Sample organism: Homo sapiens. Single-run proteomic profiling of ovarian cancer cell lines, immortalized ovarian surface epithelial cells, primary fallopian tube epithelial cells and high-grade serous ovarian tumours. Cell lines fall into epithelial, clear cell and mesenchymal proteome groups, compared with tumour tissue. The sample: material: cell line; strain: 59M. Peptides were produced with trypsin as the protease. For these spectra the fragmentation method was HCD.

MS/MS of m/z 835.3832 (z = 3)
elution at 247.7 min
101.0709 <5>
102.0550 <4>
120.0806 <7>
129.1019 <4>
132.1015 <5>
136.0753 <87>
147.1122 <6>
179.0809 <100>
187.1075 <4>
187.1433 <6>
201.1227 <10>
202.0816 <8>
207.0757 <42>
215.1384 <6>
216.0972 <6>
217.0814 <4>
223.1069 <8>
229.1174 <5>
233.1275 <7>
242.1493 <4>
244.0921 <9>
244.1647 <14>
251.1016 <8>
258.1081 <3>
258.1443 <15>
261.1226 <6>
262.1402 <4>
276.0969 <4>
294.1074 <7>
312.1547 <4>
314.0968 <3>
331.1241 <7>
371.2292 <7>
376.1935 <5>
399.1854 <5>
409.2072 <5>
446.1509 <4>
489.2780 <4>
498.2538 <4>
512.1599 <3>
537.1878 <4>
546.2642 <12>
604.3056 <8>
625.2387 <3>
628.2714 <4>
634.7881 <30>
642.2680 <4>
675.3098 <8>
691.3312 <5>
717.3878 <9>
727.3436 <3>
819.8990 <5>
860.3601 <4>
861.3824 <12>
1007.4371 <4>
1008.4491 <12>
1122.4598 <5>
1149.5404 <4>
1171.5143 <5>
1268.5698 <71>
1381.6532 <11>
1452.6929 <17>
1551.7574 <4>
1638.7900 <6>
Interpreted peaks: a1 at 179.0809; Imm-Y at 136.0753; y9 at 1268.5698; b1 at 207.0757; y9^2+ at 634.7881; y11 at 1452.6929; SVA internal at 258.1443; y4 at 546.2642; y6 at 861.3824; y7 at 1008.4491; y10 at 1381.6532; LS internal at 201.1227; NE internal at 244.0921; y5 at 675.3098; SN internal at 202.0816; PY-CO internal at 233.1275; Imm-F at 120.0806; b2 at 294.1074; SNE internal at 331.1241; LSVA internal at 371.2292; y1 at 147.1122; TL-CO internal at 187.1433; y13 at 1638.7900; TL internal at 215.1384; NE-CO internal at 216.0972; PY internal at 261.1226; y10^2+ at 691.3312; y8 at 1171.5143; y3 at 409.2072; y13^2+ at 819.8990; SV internal at 187.1075; b2-H2O at 276.0969; b4 at 537.1878; y1-H2O at 129.1019; SNED internal at 446.1509; y12 at 1551.7574; DT internal at 217.0814; y2 at 262.1402; Imm-E at 102.0550; y19^2+ at 1149.5404
Proposed sequence: (carb)-YSNEDTLSVALPYFWEHFDK (0.99)
Mods: carbamylation on the N-terminus
Molecular formula: C117H158N26O36
Monoisotopic mass: 2503.1332 Da
Species: Homo sapiens
Residues the ladder does not order: N3-E4, D5-L7